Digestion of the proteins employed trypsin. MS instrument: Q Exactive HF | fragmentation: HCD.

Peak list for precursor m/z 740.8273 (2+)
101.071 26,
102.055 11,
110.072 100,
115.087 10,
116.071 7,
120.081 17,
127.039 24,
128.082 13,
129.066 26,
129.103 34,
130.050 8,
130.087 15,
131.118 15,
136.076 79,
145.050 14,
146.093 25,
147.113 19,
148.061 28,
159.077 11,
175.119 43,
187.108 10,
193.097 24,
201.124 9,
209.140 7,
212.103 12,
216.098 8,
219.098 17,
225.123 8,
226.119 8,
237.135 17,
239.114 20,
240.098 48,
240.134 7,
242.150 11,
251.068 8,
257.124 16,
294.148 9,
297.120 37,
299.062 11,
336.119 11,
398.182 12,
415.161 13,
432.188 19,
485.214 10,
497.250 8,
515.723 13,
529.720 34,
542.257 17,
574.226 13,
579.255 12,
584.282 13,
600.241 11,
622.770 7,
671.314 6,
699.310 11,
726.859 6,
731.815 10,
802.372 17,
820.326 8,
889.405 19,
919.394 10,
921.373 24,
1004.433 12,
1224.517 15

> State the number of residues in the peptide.
13 amino acid residues.

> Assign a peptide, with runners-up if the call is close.
QQGYDSPYHVSAE (99%)

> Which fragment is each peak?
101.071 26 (a1),
102.055 11 (Imm-E),
110.072 100 (Imm-H),
115.087 10 (?),
116.071 7 (?),
120.081 17 (?),
127.039 24 (?),
128.082 13 (?),
129.066 26 (?),
129.103 34 (?),
130.050 8 (y1-H2O),
130.087 15 (?),
131.118 15 (?),
136.076 79 (Imm-Y),
145.050 14 (?),
146.093 25 (?),
147.113 19 (?),
148.061 28 (y1),
159.077 11 (internal SA),
175.119 43 (?),
187.108 10 (internal VS),
193.097 24 (?),
201.124 9 (?),
209.140 7 (internal HV-CO),
212.103 12 (?),
216.098 8 (?),
219.098 17 (y2),
225.123 8 (?),
226.119 8 (?),
237.135 17 (internal HV),
239.114 20 (b2-H2O),
240.098 48 (b2-NH3),
240.134 7 (?),
242.150 11 (?),
251.068 8 (?),
257.124 16 (b2),
294.148 9 (?),
297.120 37 (b3-NH3),
299.062 11 (?),
336.119 11 (internal GYD),
398.182 12 (internal PYH),
415.161 13 (?),
432.188 19 (?),
485.214 10 (internal SPYH),
497.250 8 (internal PYHV),
515.723 13 (?),
529.720 34 (b9-H2O++),
542.257 17 (y5),
574.226 13 (b5-H2O),
579.255 12 (b10-H2O++),
584.282 13 (internal PYHVS),
600.241 11 (?),
622.770 7 (b11-H2O++),
671.314 6 (?),
699.310 11 (?),
726.859 6 (?),
731.815 10 (precursor-H2O++),
802.372 17 (y7),
820.326 8 (?),
889.405 19 (y8),
919.394 10 (?),
921.373 24 (b8-H2O),
1004.433 12 (y9),
1224.517 15 (y11)

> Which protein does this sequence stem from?
Glutenin, high molecular weight subunit DY10 (GLU-D1-2B, P10387, Triticum aestivum), residues 602 to 614 (other genes whose proteins hold it: 28).

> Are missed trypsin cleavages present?
No missed cleavages.

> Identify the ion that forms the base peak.
Ion: Imm-H. m/z: 110.072. Corresponds to the immonium ion of histidine.

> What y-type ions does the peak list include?
y1, y2, y5, y7, y8, y9 and y11.